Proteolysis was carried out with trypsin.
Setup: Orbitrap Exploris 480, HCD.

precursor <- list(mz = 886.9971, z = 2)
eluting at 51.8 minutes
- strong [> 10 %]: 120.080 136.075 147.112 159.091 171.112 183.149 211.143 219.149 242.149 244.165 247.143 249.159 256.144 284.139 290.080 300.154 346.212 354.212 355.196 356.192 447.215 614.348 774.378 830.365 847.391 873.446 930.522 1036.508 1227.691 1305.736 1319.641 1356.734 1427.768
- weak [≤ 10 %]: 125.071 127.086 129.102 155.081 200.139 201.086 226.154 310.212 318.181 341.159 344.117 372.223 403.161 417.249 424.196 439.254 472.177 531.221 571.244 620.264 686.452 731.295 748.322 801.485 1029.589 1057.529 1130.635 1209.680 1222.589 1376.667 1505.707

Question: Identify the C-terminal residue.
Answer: Arginine, written R.

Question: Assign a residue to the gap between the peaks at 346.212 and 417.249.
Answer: The gap equals 71.037 and corresponds to alanine (A), which has a residue mass of 71.037.

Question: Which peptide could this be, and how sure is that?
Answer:
- VFVAEPTVEDTIAILR [0.99]

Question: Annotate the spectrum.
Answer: 120.08 immonium F; 219.15 a2; 247.14 b2; 300.15 VAE internal; 318.18 FVA internal; 346.21 b3; 417.25 b4; 614.35 y11++; 686.45 y6; 801.49 y7; 930.52 y8; 1029.59 y9; 1130.64 y10; 1209.68 y11-H2O; 1227.69 y11; 1356.73 y12; 1427.77 y13
Further peaks fit a co-eluting peptide: YINNDQVPLVEGPWYVC[Carbamidomethyl]ELQPK [z=3] - 147.11 y1; 244.17 y2; 372.22 y3; 620.26 b5; 748.32 b6; 774.38 y6; 847.39 b7; 873.45 y7; 1036.51 y8; 1057.53 b9; 1222.59 y9; 1319.64 y10; 1376.67 y11; 1505.71 y12